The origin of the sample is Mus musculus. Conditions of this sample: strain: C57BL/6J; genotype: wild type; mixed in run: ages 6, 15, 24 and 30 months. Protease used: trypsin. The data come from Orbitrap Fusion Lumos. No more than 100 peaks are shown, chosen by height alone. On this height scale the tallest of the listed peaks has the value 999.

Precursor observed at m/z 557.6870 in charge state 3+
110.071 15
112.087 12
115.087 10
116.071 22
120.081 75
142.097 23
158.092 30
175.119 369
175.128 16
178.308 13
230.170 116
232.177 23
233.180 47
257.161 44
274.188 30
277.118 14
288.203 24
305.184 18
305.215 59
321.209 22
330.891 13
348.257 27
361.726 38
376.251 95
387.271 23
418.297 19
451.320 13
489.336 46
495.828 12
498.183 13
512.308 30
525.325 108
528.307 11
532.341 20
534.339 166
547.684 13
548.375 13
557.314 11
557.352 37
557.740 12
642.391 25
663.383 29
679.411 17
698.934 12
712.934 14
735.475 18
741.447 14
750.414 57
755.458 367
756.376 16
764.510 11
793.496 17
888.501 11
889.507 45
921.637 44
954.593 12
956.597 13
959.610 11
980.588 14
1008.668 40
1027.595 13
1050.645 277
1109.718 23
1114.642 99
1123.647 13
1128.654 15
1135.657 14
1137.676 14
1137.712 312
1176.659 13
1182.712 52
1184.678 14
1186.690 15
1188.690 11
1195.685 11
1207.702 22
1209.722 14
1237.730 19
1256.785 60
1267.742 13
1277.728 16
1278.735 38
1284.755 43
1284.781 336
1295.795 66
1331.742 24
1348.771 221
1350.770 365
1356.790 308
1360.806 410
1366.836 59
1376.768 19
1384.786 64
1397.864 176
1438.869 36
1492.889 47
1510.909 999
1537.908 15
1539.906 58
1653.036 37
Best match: [TMTpro]-ALK[TMTpro]SEFLVR
Assignment confidence: 0.99
Alternatives: none
Modified residues: a TMTpro tag on the N-terminus and a TMTpro tag on K3 | Chemical formula: C65[13C]14H133N15[15N]4O19 | Precursor error: +0.9 ppm | Precursor neutral mass: 1670.039 Da | Stretches of unproven order: none
Identified fragments:
  112.087 immonium R-NH3
  120.081 immonium F
  158.092 y1-NH3
  175.119 y1
  257.161 y2-NH3
  274.188 y2
  305.215 cleaved tag
  348.257 a1
  376.251 b1
  387.271 y3
  489.336 b2
  495.828 b4-H2O++
  534.339 y4
  663.383 y5
  750.414 y6
  921.637 b3
  1008.668 b4
  1109.718 a5
  1137.712 b5
  1182.712 y7
  1256.785 a6
  1284.781 b6
  1295.795 y8
  1397.864 b7